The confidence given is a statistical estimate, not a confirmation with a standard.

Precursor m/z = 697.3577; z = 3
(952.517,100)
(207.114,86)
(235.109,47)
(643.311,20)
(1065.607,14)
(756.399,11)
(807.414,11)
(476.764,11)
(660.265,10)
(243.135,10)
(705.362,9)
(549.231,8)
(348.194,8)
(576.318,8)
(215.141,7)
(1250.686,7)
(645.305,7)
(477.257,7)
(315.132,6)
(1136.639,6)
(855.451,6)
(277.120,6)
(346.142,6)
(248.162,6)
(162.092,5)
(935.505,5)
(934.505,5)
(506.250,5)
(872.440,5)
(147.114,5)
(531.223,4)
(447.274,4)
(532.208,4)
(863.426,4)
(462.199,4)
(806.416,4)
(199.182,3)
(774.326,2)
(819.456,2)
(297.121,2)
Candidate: SFIESFENALPVIHEETK
Est. probability: 99%
Monoisotopic mass: 2089.0368 Da
Precursor error: +6.9 ppm
Matched intensity: 85%
Cleavages seen: 12 of 17
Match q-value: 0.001
Residues the ladder does not order: S1-F2, S5-E7, P11-V12
Fragment ions: 147.11 -> y1 | 207.11 -> a2 | 215.14 -> internal IE-28 | 235.11 -> b2 | 243.14 -> internal IE | 248.16 -> y2 | 277.12 -> internal FE | 297.12 -> internal ENA-18 | 315.13 -> internal ENA | 348.19 -> b3 | 447.27 -> internal PVIH | 462.20 -> internal FENA | 476.76 -> y8^2 | 506.25 -> y4 | 576.32 -> internal PVIHE | 643.31 -> y5 | 705.36 -> internal PVIHEE | 756.40 -> y6 | 807.41 -> y14^2 | 863.43 -> y15-17^2 | 934.51 -> y8-18 | 935.51 -> y8-18 M+1 | 952.52 -> y8 | 1065.61 -> y9 | 1136.64 -> y10 | 1250.69 -> y11

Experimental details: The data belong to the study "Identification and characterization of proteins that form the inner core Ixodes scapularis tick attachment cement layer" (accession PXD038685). The study covers Ixodes scapularis and Oryctolagus cuniculus. Sample conditions: extract: urea protein extract, trypsin digest. Proteolytic enzyme: trypsin. MS used: Q Exactive HF.